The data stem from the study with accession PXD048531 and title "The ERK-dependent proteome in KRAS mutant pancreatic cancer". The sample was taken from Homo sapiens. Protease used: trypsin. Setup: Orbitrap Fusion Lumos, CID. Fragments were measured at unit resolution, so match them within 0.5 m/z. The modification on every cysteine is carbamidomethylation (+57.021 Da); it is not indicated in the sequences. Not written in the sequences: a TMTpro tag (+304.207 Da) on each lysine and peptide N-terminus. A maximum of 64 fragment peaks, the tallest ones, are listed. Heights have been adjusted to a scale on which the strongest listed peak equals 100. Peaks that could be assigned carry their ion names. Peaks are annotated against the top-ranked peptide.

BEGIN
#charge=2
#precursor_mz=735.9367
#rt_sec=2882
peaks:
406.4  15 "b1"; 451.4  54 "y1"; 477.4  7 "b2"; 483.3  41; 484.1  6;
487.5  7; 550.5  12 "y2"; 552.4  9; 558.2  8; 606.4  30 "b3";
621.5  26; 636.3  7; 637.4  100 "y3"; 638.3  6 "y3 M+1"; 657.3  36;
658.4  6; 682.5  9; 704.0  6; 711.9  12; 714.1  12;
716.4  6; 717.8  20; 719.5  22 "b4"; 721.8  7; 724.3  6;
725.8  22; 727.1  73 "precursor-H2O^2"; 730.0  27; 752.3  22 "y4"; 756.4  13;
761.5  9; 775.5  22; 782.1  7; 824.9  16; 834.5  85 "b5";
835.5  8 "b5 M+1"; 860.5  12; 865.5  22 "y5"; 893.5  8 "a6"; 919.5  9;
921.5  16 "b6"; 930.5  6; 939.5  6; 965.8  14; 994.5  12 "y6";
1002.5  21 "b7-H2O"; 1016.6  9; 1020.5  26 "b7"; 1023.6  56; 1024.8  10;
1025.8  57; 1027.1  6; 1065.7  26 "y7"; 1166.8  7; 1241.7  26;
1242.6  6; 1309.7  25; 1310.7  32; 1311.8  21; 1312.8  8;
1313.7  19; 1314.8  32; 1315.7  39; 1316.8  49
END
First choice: TAEIDSVK
Posterior probability: 99%
Elemental formula: C52[13C]14H113N11[15N]4O21 | Precursor error: +0.1 ppm | Intensity explained: 42% | Bond coverage: 7 of 7 | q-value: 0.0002 | Organism: Homo sapiens | Order not fixed by the main ion series: none